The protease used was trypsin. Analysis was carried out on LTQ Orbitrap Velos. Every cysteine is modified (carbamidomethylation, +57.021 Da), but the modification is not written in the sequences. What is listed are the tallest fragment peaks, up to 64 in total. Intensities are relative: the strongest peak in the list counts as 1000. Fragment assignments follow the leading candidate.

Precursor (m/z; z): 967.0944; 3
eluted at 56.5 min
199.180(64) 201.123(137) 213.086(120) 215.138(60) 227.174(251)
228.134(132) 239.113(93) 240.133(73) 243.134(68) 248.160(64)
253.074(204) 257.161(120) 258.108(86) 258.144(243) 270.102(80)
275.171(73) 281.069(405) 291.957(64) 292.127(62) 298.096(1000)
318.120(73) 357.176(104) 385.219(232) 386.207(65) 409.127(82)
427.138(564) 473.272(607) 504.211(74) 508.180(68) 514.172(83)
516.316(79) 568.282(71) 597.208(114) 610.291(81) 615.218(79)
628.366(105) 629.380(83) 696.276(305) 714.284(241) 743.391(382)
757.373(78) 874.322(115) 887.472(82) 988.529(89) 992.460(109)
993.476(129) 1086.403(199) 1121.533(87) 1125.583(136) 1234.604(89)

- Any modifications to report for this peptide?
  No modification to report.

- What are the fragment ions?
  {"y2": 275.171, "y4": 516.316, "y7": 887.472, "y8": 988.529, "y9": 1125.583, "b2": 298.096, "b3": 427.138, "b4": 514.172, "b5": 615.218, "b6": 714.284, "b7": 874.322, "b9": 1086.403, "y2-H2O": 257.161, "y2-NH3": 258.144, "y3-H2O": 385.219, "y3-NH3": 386.207, "y6-NH3": 757.373, "b3-H2O": 409.127, "b5-H2O": 597.208, "b6-H2O": 696.276, "a2": 270.102, "TV internal": 201.123, "PD internal": 213.086, "TI internal": 215.138, "HT internal": 239.113, "IE internal": 243.134, "YQ internal": 292.127, "PDYQ internal": 504.211}

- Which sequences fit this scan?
  CHESTVCPDYQSYFHTIEELQQK
Conf.: 0.99

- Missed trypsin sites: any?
  No missed cleavages.